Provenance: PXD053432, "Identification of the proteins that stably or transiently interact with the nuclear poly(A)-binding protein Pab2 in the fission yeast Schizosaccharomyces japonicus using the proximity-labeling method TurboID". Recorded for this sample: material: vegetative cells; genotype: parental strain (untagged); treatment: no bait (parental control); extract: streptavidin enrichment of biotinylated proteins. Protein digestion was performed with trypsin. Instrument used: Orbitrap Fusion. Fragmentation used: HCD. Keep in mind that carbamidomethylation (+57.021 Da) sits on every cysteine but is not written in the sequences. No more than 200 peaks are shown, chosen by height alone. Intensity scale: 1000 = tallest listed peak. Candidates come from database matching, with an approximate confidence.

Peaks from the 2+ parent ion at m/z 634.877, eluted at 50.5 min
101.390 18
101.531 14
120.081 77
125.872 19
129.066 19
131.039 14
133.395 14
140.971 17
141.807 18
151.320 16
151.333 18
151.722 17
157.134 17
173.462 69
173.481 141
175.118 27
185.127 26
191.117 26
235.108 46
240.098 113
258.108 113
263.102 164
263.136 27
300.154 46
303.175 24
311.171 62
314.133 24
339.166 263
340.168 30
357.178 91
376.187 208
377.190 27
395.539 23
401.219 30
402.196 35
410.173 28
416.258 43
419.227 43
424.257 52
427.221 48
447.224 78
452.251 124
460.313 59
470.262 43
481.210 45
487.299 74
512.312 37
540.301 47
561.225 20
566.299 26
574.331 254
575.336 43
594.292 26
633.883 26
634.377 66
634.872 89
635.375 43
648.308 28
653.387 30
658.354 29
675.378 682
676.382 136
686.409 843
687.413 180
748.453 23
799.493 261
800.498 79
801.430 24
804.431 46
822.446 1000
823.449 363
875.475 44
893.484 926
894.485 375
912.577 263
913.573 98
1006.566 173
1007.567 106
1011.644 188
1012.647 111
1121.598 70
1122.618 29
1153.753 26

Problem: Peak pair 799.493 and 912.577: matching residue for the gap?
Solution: Observed difference: 113.084. Matching residue: leucine or isoleucine (L/I). Residue mass: 113.084.

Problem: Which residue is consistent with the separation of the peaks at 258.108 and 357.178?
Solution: The step is 99.070; valine (V) has residue mass 99.068 and matches it.

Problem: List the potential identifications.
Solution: {"EQVLIPESLLK": "secure"}

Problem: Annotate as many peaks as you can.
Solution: y4 460.313 | y6 686.409 | y7 799.493 | y8 912.577 | y9 1011.644 | b2 258.108 | b3 357.178 | b4 470.262 | b2-18 240.098 | b3-18 339.166 | b4-18 452.251 | internal PES 314.133 | internal IPES 427.221 | internal PESLL 540.301 | b3-18 M+1 340.168 | y6 M+1 687.413 | y7 M+1 800.498 | y8 M+1 913.573 | y9 M+1 1012.647
Probable second peptide in the scan: FDIAFTSALQR, 2+, precursor 634.84. Ions: y1 175.118 | b2 263.102 | y2 303.175 | b3 376.187 | b4 447.224 | y4 487.299 | y5 574.331 | b5 594.292 | y6 675.378 | y7 822.446 | y8 893.484 | y9 1006.566 | y10 1121.598